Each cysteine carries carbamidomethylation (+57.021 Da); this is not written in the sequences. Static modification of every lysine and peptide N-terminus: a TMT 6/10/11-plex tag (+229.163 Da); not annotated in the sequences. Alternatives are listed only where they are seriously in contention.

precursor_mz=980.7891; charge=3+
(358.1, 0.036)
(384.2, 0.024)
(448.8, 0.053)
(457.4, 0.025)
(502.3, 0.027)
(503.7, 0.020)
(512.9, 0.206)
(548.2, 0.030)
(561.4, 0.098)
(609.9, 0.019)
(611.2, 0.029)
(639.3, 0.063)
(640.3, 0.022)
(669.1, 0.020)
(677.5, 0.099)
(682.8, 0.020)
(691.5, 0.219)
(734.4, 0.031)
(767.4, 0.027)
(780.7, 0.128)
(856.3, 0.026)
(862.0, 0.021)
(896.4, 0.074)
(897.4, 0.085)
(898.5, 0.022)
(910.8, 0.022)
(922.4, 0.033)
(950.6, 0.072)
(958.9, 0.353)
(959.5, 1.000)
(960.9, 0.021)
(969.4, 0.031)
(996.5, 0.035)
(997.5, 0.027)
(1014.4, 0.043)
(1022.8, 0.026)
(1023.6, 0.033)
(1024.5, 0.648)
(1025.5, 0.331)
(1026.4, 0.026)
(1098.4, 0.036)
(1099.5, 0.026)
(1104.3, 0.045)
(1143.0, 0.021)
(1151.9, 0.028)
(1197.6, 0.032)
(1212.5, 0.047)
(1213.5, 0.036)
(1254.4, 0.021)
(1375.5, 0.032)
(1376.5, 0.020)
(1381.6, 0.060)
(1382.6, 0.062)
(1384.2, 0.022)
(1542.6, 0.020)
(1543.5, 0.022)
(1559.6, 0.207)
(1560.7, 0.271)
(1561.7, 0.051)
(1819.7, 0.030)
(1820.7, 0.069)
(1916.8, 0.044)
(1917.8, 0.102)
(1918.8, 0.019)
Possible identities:
- AGGSHQEQPPYPSYNSNYWNSTAR - very high
PTMs: only the fixed ones
Calculated mass: 2939.3426 Da
Share of listed intensity explained: 57%
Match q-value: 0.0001
Protein's organism: Homo sapiens
Neutral mass: 2939.345 Da
Order taken from the database: A1-G2, G3-S4, P10-Y11, P12-Y14, S16-N17, N20-R24
Fragment assignments: 548.2 is y5, 734.4 is y6, 897.4 is y7, 1098.4 is y9, 1212.5 is y10, 1559.6 is y13, 780.7 is y13^2+, 1819.7 is y15, 1916.8 is y16, 958.9 is y16^2+, 358.1 is b2, 502.3 is b4, 639.3 is b5, 767.4 is b6, 384.2 is b6^2+, 896.4 is b7, 448.8 is b7^2+, 1024.5 is b8, 512.9 is b8^2+, 561.4 is b9^2+, 1381.6 is b11, 691.5 is b11^2+, 922.4 is b15^2+, 996.5 is a8, 640.3 is b5 iso1, 898.5 is y7 iso1, 1025.5 is b8 iso1, 1099.5 is y9 iso1, 1213.5 is y10 iso1, 1382.6 is b11 iso1

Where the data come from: Species: Homo sapiens. Experimental condition: run type: fraction series; strain: Jurkat; material: cells; health: T-cell acute lymphoblastic leukemia cell line; time: 4 hours; tmt channels: vehicle (DMSO) x3, ALV1 1 µM, ALV2 1 µM; fraction: 6. The sample was digested using trypsin. Peptides were fragmented with CID and the spectra were recorded on Orbitrap Fusion Lumos. MS2 resolution: low (0.5 m/z tolerance).